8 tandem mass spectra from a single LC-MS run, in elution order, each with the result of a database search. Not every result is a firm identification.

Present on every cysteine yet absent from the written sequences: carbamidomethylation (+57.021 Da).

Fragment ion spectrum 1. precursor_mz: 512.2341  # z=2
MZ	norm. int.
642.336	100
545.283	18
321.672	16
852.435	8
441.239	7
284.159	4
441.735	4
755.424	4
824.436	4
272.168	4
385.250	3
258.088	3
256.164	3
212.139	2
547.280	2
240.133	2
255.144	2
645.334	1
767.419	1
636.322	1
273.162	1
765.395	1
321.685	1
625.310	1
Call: TS(ph)LPCIPR
Reliability: 0.75
Also possible: T(ph)SLPCIPR, probability 0.25
Precursor neutral mass: 1022.454 Da
Labelled peaks (best match): 255.144 = y2-NH3 | 258.088 = int PC | 272.168 = y2 | 284.159 = b3-H3PO4 | 321.672 = y5++ | 385.250 = y3 | 545.283 = y4 | 625.310 = y5-NH3 | 642.336 = y5 | 755.424 = y6 | 824.436 = y7-H3PO4

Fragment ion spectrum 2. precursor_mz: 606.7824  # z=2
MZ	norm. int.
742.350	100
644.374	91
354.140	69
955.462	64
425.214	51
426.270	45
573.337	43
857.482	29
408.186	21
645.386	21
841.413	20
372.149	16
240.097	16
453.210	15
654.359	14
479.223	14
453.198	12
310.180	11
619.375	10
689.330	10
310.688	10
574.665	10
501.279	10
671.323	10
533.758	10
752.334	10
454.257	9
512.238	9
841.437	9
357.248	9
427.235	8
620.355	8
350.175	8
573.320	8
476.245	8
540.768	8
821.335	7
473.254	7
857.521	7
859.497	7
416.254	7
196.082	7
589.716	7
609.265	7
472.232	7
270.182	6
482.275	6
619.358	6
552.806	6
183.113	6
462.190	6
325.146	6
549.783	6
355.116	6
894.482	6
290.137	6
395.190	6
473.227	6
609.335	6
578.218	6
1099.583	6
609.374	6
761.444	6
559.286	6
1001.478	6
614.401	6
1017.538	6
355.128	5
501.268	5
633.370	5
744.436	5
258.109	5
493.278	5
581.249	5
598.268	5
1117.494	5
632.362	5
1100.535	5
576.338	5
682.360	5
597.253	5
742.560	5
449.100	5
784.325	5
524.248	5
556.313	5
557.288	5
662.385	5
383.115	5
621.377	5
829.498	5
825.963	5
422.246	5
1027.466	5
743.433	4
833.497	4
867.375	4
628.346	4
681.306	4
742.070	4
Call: EQNVAFS(ph)PLK
Reliability: 0.99
Error: -7.0 ppm
Bonds covered: 6 of 9
Precursor neutral mass: 1211.550 Da
Order taken from the database: E1-Q2, P8-K10
Labelled peaks: 240.097 = b2-H2O | 258.109 = b2 | 354.140 = b3-H2O | 355.128 = b3-NH3 | 357.248 = y3 | 372.149 = b3 | 426.270 = y4-H3PO4 | 453.210 = b4-H2O | 493.278 = y9-H3PO4++ | 524.248 = y4 | 533.758 = y9-NH3++ | 573.337 = y5-H3PO4 | 598.268 = parent-NH3++ | 644.374 = y6-H3PO4 | 671.323 = y5 | 689.330 = b6 | 742.350 = y6 | 743.433 = y7-H3PO4 | 841.413 = y7 | 857.482 = y8-H3PO4 | 955.462 = y8

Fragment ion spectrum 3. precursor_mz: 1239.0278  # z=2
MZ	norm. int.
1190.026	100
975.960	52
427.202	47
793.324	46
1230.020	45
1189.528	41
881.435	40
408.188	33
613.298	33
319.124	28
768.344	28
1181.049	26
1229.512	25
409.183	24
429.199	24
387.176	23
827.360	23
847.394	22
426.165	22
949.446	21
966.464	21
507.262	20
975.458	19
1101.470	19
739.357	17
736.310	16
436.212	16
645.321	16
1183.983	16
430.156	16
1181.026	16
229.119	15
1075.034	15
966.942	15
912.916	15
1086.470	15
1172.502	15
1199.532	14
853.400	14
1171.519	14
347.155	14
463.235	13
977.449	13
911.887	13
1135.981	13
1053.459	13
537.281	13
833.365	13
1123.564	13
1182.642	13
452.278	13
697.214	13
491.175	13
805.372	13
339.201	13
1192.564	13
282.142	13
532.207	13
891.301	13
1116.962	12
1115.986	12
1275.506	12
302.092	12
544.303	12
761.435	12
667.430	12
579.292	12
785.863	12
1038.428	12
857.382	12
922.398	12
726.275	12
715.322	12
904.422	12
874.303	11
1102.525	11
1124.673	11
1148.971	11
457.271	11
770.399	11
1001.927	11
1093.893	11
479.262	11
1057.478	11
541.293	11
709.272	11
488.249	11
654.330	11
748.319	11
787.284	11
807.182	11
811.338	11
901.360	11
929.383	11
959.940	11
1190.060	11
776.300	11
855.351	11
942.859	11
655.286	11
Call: DGEQPQILLEDS(ph)SAGEDSVHDR
Reliability: 0.50
Also possible: DGEQPQILLEDSS(ph)AGEDSVHDR, probability 0.35
Precursor neutral mass: 2476.041 Da
Labelled peaks (best match): 339.201 = int PQI | 427.202 = y3 | 430.156 = b4 | 613.298 = y5 | 768.344 = b7 | 855.351 = y15++ | 857.382 = y7 | 881.435 = b8 | 911.887 = y16++ | 975.458 = y18-H3PO4++ | 1123.564 = b10 | 1172.502 = y21-H2O++ | 1190.026 = parent-H3PO4++ | 1230.020 = parent-H2O++

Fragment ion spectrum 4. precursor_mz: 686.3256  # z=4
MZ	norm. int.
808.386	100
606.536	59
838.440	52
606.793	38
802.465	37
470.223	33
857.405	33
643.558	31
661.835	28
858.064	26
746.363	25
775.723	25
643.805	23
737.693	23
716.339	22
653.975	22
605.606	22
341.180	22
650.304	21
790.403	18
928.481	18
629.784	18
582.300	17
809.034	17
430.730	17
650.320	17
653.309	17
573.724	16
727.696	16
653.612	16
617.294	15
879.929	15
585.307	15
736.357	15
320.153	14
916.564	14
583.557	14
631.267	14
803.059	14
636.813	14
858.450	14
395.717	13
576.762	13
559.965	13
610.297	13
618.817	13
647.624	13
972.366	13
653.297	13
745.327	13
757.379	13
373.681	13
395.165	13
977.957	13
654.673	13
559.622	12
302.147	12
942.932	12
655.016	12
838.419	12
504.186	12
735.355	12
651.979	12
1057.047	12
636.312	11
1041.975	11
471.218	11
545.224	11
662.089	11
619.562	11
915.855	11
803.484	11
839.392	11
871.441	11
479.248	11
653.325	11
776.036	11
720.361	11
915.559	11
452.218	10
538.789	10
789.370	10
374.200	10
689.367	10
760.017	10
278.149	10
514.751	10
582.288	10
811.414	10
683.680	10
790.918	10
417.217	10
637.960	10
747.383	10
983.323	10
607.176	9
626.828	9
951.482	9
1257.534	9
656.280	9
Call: ATFPDKEPT(ph)PPPITSSHLPSHFMK
Reliability: 0.90
Error: -7.0 ppm
Bonds covered: 11 of 23
Precursor neutral mass: 2741.273 Da
Order taken from the database: A1-T2, P8-T9, P12-I13, T14-L18, P19-F22, M23-K24
Labelled peaks: 278.149 = y2 | 302.147 = b3-H2O | 341.180 = int PDK | 373.681 = y6++ | 417.217 = b4 | 470.223 = int PDKE | 582.288 = b11-H3PO4++ | 606.536 = y21++++ | 631.267 = b11++ | 636.312 = y11++ | 636.813 = y11++ M+1 | 651.979 = y17+++ | 661.835 = parent-H3PO4++++ | 662.089 = parent-H3PO4++++ M+1 | 736.357 = b13++ | 737.693 = y19+++ | 746.363 = y6 | 776.036 = y20+++ | 789.370 = b7 | 808.386 = y21+++ | 838.440 = y15++ | 857.405 = y22+++ | 928.481 = y17-H3PO4++ | 1041.975 = y18++ | 1057.047 = y19-H3PO4++

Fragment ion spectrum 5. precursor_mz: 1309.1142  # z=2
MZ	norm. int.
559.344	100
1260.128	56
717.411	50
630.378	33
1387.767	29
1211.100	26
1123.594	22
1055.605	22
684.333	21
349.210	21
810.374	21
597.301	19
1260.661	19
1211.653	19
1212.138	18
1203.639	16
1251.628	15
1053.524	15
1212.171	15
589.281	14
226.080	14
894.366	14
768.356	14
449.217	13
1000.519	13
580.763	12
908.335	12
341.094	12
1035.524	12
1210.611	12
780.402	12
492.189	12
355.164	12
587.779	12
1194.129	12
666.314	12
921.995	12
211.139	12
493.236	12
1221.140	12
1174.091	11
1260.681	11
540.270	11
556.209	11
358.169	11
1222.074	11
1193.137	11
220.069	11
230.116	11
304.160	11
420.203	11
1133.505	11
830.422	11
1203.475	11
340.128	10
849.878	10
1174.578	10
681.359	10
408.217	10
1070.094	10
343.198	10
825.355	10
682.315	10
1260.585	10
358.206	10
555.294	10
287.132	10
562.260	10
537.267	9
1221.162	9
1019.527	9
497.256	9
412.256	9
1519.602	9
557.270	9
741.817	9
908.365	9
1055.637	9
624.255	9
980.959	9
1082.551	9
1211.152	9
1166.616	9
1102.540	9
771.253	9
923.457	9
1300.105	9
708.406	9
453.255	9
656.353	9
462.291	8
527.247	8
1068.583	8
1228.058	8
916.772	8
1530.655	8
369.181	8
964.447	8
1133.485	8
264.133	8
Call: TGQAGSLSGS(ph)PKPFS(ph)PQLSAPITTK
Reliability: 0.45
Also possible: TGQAGSLS(ph)GSPKPFS(ph)PQLSAPITTK, probability 0.25; TGQAGSLS(ph)GS(ph)PKPFSPQLSAPITTK, probability 0.10; TGQAGS(ph)LSGSPKPFS(ph)PQLSAPITTK, probability 0.05; anything else, probability 0.15
Precursor neutral mass: 2616.214 Da
Labelled peaks (best match): 287.132 = b3 | 349.210 = y3 | 358.169 = b4 | 462.291 = y4 | 559.344 = y5 | 597.301 = b7-H2O | 630.378 = y6 | 684.333 = b8-H2O | 717.411 = y7 | 894.366 = b17++ | 908.365 = b10-H2O | 980.959 = b20-H3PO4++ | 1053.524 = b12-H3PO4 | 1055.605 = y10 | 1133.505 = b12-H2O | 1260.128 = parent-H3PO4++ | 1300.105 = parent-H2O++

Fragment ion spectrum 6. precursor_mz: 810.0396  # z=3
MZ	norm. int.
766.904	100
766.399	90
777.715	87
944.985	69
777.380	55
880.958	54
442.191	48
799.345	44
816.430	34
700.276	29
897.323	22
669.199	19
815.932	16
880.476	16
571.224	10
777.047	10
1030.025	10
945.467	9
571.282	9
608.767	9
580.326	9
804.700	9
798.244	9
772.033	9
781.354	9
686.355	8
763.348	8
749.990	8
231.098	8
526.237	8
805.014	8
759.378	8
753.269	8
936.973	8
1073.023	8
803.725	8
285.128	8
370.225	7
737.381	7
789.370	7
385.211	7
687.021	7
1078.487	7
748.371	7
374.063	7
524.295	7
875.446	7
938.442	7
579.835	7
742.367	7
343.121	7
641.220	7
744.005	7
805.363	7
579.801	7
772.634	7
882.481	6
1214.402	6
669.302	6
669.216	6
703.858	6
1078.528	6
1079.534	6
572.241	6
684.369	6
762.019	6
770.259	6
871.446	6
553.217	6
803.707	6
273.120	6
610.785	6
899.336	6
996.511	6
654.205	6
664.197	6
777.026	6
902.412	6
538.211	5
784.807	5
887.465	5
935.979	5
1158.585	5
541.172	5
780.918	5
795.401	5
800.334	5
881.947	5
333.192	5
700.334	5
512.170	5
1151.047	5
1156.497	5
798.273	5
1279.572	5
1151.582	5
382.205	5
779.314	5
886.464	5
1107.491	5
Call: S(ph)GESVEEVPLYGNLHYLQTGR
Reliability: 0.75
Also possible: SGES(ph)VEEVPLYGNLHYLQTGR, probability 0.15
Precursor neutral mass: 2427.097 Da
Labelled peaks (best match): 333.192 = y3 | 343.121 = b4-H3PO4 | 442.191 = b5-H3PO4 | 571.224 = b6-H3PO4 | 571.282 = y10-NH3++ | 579.801 = y10++ | 669.216 = b6 | 700.276 = b7-H3PO4 | 737.381 = y6 | 766.399 = y13++ | 766.904 = y13++ M+1 | 770.259 = a7 | 777.380 = parent-H3PO4+++ | 777.715 = parent-H3PO4+++ M+1 | 798.244 = b7 | 799.345 = b8-H3PO4 | 815.932 = y14++ | 871.446 = y15-H2O++ | 880.476 = y15++ | 897.323 = b8 | 935.979 = y16-H2O++ | 944.985 = y16++ | 1078.528 = b20-H3PO4++ | 1158.585 = y10

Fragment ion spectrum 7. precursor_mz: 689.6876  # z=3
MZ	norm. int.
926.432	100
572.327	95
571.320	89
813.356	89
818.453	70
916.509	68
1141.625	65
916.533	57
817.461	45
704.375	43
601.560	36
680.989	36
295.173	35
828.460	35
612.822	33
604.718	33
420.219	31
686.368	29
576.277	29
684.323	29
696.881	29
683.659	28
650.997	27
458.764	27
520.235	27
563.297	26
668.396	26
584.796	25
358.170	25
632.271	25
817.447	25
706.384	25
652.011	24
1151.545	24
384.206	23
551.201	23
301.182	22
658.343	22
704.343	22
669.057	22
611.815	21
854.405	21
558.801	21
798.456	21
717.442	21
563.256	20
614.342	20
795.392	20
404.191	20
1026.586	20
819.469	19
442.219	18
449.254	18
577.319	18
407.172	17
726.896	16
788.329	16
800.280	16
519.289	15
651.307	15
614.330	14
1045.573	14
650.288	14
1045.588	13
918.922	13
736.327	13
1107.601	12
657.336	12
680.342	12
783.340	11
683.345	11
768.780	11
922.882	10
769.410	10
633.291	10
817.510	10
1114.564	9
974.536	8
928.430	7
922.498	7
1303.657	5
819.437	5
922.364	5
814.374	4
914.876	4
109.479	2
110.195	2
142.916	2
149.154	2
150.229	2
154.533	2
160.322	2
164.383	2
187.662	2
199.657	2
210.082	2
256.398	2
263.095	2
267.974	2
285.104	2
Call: KPS(ph)GISYIPQVIQQFPGK
Reliability: 0.95
Error: -9.3 ppm
Bonds covered: 8 of 17
Precursor neutral mass: 2066.041 Da
Order taken from the database: K1-I5, P9-Q10, Q13-F15, P16-K18
Labelled peaks: 295.173 = b3-H3PO4 | 301.182 = y3 | 404.191 = int QQF | 458.764 = y8++ | 563.256 = b5 | 571.320 = y10++ | 576.277 = b10++ | 632.271 = b6-H2O | 650.288 = b6 | 704.375 = y6 | 813.356 = b7 | 817.461 = y7 | 828.460 = b8-H3PO4 | 916.533 = y8 | 926.432 = b8 | 1141.625 = y10 | 1151.545 = b10

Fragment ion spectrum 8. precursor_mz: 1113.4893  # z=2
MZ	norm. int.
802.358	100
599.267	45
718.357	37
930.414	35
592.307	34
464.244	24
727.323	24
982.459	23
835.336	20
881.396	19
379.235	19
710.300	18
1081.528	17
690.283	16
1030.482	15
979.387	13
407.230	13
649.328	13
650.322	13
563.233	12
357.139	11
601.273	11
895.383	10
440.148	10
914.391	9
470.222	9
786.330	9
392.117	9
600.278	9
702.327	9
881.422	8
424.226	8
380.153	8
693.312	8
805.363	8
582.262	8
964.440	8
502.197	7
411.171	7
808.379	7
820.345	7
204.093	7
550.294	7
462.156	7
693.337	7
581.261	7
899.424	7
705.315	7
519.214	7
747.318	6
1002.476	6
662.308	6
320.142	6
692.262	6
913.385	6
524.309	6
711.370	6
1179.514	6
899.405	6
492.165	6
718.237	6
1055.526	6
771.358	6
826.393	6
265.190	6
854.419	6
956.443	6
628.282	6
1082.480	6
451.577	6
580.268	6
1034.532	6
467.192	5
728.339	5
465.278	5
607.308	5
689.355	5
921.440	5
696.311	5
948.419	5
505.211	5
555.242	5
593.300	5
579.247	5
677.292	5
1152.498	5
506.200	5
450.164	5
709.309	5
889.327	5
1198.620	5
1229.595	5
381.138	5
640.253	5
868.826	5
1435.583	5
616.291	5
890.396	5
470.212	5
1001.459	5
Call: (pyro)-QLS(ph)LGQGSYTVVQPGDSLEQG
Reliability: 0.90
Error: -11.2 ppm
Bonds covered: 8 of 20
Precursor neutral mass: 2224.964 Da
Order taken from the database: Q1-S3, G5-Q6, S8-Y9, T10-V12, G15-G21
Labelled peaks: 357.139 = int PGDS | 392.117 = b3 | 407.230 = b4-H3PO4 | 464.244 = b5-H3PO4 | 470.222 = int PGDSL | 505.211 = b4 | 592.307 = b6-H3PO4 | 599.267 = int PGDSLE | 649.328 = b7-H3PO4 | 690.283 = b6 | 705.315 = y7 | 747.318 = b7 | 802.358 = y8 | 899.424 = b9-H3PO4 | 913.385 = y9-NH3 | 930.414 = y9 | 979.387 = b9-H2O | 1179.514 = b11-H2O | 1198.620 = b12-H3PO4 | 1229.595 = y12

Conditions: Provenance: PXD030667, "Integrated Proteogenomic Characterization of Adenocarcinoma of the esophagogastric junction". Organism of origin: Homo sapiens. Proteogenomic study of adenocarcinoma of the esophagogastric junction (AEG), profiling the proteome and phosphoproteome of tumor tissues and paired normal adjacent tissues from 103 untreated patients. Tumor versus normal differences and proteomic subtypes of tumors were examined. Protease: trypsin. Mass spectrometer used: autoflex.